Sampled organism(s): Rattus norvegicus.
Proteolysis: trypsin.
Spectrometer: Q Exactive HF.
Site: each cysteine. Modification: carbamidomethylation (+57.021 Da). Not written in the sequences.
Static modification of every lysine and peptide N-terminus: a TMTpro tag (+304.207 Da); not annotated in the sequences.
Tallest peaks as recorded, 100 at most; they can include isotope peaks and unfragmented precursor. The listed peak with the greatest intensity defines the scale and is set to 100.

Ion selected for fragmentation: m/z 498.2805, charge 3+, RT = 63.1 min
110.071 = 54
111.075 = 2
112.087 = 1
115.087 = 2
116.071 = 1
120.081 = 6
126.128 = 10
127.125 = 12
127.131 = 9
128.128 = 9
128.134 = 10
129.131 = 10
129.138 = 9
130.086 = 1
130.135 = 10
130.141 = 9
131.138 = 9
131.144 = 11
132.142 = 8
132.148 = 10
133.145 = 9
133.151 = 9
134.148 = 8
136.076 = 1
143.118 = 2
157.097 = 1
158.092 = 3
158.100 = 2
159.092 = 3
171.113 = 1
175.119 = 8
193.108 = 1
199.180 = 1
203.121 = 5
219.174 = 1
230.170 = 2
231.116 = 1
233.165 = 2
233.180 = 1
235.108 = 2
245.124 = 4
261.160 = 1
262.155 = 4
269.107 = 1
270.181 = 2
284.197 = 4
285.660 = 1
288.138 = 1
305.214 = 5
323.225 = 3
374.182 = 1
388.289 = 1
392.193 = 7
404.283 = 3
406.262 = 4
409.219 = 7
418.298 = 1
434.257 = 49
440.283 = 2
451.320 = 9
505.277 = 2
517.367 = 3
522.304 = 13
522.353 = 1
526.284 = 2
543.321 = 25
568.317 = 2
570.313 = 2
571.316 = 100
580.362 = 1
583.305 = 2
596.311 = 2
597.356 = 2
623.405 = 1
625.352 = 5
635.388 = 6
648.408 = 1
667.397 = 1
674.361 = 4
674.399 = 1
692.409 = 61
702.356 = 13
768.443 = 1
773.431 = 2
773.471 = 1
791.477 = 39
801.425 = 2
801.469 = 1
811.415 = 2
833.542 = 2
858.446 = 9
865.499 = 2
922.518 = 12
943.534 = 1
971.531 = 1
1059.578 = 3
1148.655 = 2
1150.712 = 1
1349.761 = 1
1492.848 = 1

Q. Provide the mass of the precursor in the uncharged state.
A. Result 1491.820 Da; calc: (m/z − 1.00728) × 3.

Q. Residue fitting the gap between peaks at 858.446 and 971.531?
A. The spacing comes out at 113.085. That corresponds to leucine or isoleucine (L/I), residue mass 113.084.

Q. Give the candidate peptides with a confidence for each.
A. EHMVGIIFSR (prob. 0.99)

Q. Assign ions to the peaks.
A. [(110.071, "imm H"), (111.075, "imm H 13C"), (112.087, "imm R-NH3"), (120.081, "imm F"), (126.128, "reporter ion"), (127.125, "reporter ion"), (127.131, "reporter ion"), (128.128, "reporter ion"), (128.134, "reporter ion"), (129.131, "reporter ion"), (129.138, "reporter ion"), (130.135, "reporter ion"), (130.141, "reporter ion"), (131.138, "reporter ion"), (131.144, "reporter ion"), (132.142, "reporter ion"), (132.148, "reporter ion"), (133.145, "reporter ion"), (133.151, "reporter ion"), (134.148, "reporter ion"), (143.118, "int. GI-CO"), (157.097, "int. VG"), (158.092, "y1-NH3"), (171.113, "int. GI"), (175.119, "y1"), (203.121, "int. MV-CO"), (231.116, "int. MV"), (233.165, "int. IF-CO"), (235.108, "int. FS"), (245.124, "y2-NH3"), (261.160, "int. IF"), (262.155, "y2"), (269.107, "int. HM"), (270.181, "int. VGI"), (284.197, "int. GII"), (288.138, "int. MVG"), (305.214, "intact tag"), (392.193, "y3-NH3"), (406.262, "a1"), (409.219, "y3"), (434.257, "b1"), (505.277, "y4-NH3"), (522.304, "y4"), (543.321, "a2"), (571.316, "b2"), (635.388, "y5"), (674.361, "a3"), (674.399, "y6-H2O"), (692.409, "y6"), (702.356, "b3"), (773.431, "a4"), (773.471, "y7-H2O"), (791.477, "y7"), (801.425, "b4"), (858.446, "b5"), (922.518, "y8"), (943.534, "a6"), (971.531, "b6"), (1059.578, "y9")]

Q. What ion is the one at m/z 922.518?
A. The annotation at m/z 922.518 is y8, which stands for the last 8 residues (MVGIIFSR), charge 1+.

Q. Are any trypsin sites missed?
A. None.